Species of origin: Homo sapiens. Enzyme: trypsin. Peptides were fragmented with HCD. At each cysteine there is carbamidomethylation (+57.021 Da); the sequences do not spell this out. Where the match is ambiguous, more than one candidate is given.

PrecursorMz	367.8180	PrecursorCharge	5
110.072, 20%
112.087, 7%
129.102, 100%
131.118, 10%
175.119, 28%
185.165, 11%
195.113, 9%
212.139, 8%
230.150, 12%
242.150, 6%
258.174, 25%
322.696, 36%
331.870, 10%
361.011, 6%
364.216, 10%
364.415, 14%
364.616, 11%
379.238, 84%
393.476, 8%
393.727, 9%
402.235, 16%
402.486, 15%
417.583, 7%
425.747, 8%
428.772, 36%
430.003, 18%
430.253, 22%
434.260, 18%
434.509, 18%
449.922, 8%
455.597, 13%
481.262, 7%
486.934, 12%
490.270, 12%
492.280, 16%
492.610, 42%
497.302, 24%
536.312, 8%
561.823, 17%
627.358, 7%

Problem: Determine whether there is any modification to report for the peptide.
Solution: No modification to report.

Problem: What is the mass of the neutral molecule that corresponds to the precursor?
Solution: Using (m/z − 1.00728) × 5, the mass is 1834.054 Da.

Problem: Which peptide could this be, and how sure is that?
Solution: TKLQNKEHVIEALRR [high, 99%]

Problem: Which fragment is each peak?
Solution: imm. H = 110.072, imm. R-NH3 = 112.087, y1 = 175.119, b2-H2O = 212.139, b2 = 230.150, int(LQ) = 242.150, y4(2+) = 258.174, y5(2+) = 322.696, y8(3+) = 331.870, parent-H2O(5+) = 364.216, parent-NH3(5+) = 364.415, parent-NH3(5+) iso1 = 364.616, y6(2+) = 379.238, y10(3+) = 417.583, y7(2+) = 428.772, y11(3+) = 455.597, b8-H2O(2+) = 481.262, b8(2+) = 490.270, y8(2+) = 497.302, y9(2+) = 561.823, y5-NH3 = 627.358

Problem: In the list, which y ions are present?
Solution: y1, y4, y5, y6, y7, y8, y9, y10 and y11.